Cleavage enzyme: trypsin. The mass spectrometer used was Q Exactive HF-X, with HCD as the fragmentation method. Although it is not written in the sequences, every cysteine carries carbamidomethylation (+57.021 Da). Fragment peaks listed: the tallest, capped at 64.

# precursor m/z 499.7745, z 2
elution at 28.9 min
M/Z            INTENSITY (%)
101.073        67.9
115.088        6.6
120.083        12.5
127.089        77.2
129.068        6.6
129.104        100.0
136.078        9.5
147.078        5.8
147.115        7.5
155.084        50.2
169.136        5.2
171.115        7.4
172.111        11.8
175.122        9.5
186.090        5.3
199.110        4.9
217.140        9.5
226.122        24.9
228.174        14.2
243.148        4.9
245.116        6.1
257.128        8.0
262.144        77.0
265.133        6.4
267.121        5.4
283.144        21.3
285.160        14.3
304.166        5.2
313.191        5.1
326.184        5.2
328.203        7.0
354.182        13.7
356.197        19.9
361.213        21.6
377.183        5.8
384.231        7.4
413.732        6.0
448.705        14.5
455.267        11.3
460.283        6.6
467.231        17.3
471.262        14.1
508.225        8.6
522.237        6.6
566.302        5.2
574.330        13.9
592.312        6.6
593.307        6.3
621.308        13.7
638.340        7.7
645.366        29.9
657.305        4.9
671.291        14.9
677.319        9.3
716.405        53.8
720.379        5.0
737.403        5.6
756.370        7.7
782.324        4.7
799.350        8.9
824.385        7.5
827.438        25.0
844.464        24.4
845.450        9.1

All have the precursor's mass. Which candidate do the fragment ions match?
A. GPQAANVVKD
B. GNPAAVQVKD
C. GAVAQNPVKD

Candidate A, GPQAANVVKD.

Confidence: very high
Peak identities: 101.073: immonium Q, 127.089: a2, 155.084: b2, 186.090: int AN, 226.122: int PQ, 228.174: int VK, 245.116: y2-NH3, 257.128: int AAN, 262.144: y2, 265.133: b3-H2O, 283.144: b3, 285.160: int ANV, 313.191: int NVV, 326.184: a4, 354.182: b4, 356.197: int AANV, 361.213: y3, 384.231: int ANVV, 413.732: y8-H2O 2+, 460.283: y4, 471.262: y9 2+, 522.237: b6-NH3, 574.330: y5, 621.308: b7-NH3, 638.340: b7, 645.366: y6, 716.405: y7, 720.379: b8-NH3, 737.403: b8, 827.438: y8-NH3, 844.464: y8